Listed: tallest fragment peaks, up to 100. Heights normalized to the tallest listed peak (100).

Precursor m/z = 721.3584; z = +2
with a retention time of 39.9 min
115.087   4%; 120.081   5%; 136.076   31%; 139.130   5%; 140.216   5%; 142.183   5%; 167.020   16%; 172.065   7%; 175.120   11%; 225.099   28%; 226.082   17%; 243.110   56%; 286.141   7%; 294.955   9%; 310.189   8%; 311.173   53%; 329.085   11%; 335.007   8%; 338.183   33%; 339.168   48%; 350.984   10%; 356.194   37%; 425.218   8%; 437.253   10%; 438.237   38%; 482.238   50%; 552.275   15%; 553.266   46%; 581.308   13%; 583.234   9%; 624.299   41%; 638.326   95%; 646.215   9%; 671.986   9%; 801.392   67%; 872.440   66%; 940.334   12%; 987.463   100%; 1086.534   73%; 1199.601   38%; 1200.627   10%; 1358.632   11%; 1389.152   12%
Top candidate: QNIVDAYGVGSYR, 99%
Mods: none
Chemical formula: C63H96N18O21
Theoretical neutral mass: 1440.6997 Da
Explained intensity: 81%
Order not shown by the fragments: Q1-N2
Fragment ions:
y1: 175.120
y2: 338.183
y3: 425.218
y4: 482.238
y5: 581.308
y6: 638.326
y7: 801.392
y8: 872.440
y9: 987.463
y10: 1086.534
y11: 1199.601
b2: 243.110
b3: 356.194
b2-H2O: 225.099
b2-NH3: 226.082
b3-NH3: 339.168
b4-H2O: 437.253
b4-NH3: 438.237
b5-H2O: 552.275
b5-NH3: 553.266
b6-NH3: 624.299
int. VDA: 286.141
immonium Y: 136.076

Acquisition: The sample is from Homo sapiens. The fragments were produced by HCD.